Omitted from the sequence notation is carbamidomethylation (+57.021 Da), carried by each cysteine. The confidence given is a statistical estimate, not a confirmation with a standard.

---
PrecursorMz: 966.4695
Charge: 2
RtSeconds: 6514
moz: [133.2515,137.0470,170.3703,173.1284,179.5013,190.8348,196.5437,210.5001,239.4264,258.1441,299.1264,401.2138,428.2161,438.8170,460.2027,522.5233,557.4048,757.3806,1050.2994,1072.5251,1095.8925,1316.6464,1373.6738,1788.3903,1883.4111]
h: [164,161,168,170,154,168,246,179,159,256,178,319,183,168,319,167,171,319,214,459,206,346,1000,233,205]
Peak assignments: 1373.6738 is y13+ | 1072.5251 is y10+ | 1316.6464 is y12+ | 757.3806 is y7+ | 460.2027 is b5+ | 401.2138 is y3+ | 258.1441 is internal SGL
Sequences that fit:
1) SDSGLVGPFSLDSPATPER - highly likely, 90%
Modified residues: none
Formula: C83H130N22O31
Matched intensity: 48%
From protein: Xanthine dehydrogenase/oxidase (LOC115577014, A0A671YSL1)
Protein positions: 1284-1302
Species: Sparus aurata
Order not fixed by the main ion series: S1-L5, P8-F9, S10-D12, S13-T16, P17-R19

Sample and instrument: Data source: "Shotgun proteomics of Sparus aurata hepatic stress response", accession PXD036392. The sample is from Sparus aurata. Digestion was done with trypsin. The spectra were recorded on Q Exactive.